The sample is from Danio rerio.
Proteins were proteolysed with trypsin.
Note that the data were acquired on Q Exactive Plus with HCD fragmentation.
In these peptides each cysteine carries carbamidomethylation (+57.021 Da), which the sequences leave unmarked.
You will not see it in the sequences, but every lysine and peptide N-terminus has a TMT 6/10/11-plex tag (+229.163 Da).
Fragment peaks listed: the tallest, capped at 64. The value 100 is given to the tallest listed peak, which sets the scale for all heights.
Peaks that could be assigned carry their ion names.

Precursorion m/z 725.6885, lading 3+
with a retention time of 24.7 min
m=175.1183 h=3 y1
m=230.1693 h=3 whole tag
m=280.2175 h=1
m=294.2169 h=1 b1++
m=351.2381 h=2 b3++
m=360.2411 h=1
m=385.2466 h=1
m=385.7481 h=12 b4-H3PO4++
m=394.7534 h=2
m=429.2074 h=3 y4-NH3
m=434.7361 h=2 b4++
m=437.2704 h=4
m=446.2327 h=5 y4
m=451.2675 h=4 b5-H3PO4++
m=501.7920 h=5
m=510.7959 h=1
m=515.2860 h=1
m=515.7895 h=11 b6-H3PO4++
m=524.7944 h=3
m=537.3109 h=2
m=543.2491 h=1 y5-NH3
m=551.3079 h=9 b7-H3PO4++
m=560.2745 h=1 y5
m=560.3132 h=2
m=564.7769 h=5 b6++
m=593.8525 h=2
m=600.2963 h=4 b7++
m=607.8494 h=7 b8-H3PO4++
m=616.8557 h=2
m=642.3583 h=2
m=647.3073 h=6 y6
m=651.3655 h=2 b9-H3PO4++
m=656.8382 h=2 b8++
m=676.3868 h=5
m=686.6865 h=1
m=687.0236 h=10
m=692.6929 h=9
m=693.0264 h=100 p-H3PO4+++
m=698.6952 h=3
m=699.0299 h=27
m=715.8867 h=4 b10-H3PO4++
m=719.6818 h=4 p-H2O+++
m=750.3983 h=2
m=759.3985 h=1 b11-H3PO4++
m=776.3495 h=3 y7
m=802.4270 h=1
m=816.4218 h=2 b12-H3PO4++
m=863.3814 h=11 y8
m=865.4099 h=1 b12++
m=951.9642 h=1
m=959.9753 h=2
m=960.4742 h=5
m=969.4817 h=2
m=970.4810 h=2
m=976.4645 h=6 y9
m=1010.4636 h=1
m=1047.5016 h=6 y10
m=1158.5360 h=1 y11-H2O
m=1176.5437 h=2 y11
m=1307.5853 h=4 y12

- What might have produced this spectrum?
  1) KGGS(+79.97)MEALSESNPSSR	99%

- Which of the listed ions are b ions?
  b1, b3, b4, b6, b7, b8 and b12.

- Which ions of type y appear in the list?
  y1, y4, y5, y6, y7, y8, y9, y10, y11 and y12.

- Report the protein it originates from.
  Inositol hexakisphosphate and diphosphoinositol-pentakisphosphate kinase 1 isoform X1 (ppip5k1b, A0AC58IY18), residues 981 to 996.